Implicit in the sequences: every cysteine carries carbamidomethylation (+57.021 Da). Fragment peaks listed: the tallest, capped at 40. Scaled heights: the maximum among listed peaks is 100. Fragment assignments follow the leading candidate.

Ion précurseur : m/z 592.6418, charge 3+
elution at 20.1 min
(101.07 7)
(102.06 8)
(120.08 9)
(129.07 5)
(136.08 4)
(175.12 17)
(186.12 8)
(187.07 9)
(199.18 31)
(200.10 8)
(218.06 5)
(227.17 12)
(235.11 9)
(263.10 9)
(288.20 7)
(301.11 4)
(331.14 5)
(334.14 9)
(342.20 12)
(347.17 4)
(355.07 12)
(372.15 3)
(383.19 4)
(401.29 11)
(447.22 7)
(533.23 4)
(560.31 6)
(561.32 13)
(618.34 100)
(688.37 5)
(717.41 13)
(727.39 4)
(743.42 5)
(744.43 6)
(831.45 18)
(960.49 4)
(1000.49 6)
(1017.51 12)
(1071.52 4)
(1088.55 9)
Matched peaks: [(175.12, "y1 +R"), (288.20, "y2 +L"), (401.29, "y3 +L"), (561.32, "y4 +C"), (618.34, "y5 +G"), (717.41, "y6 +V"), (831.45, "y7 +N"), (960.49, "y8 +E"), (1017.51, "y9 +G"), (1088.55, "y10 +A"), (227.17, "b2 +LL"), (342.20, "b3 +D"), (560.31, "b5 +FA"), (688.37, "b6 +Q"), (1000.49, "y9-NH3"), (1071.52, "y10-NH3"), (199.18, "a2"), (129.07, "internal-AG"), (187.07, "internal-GE"), (200.10, "internal-AQ"), (218.06, "internal-GC"), (235.11, "internal-DF-CO"), (263.10, "internal-DF"), (301.11, "internal-GEN"), (331.14, "internal-GCL"), (334.14, "internal-DFA"), (347.17, "internal-FAQ"), (372.15, "internal-AGEN"), (447.22, "internal-LDFA"), (101.07, "Q immonium"), (102.06, "E immonium"), (120.08, "F immonium")]
Assignment: LLDFAQAGENVGCLLR
Probability: 0.99
Molecular formula: C77H126N22O24S
Mass error: -0.0 ppm
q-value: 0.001
Source protein: Elongation factor Tu, mitochondrial (tufm, Q54HB2)
Organism: Dictyostelium discoideum
Observed mass: 1774.904 Da

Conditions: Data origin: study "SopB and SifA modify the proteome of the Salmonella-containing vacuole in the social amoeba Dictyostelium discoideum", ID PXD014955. Organisms in this study: Dictyostelium discoideum and Salmonella enterica subsp. enterica serovar Typhimurium str. 14028S. Vacuole-enriched fractions run on NuPAGE 4-12% gel, each lane cut into 10 slices, reduced, alkylated, in-gel trypsin digestion, C18 desalting; nano-LC (EASY-nLC 1000, 15 cm C18, 30 min gradient) on Q Exactive Plus, DDA top-10 HCD. Conditions of this sample: fraction: gel slice 6. The peptides result from digestion with trypsin. Tandem mass spectra were obtained by HCD.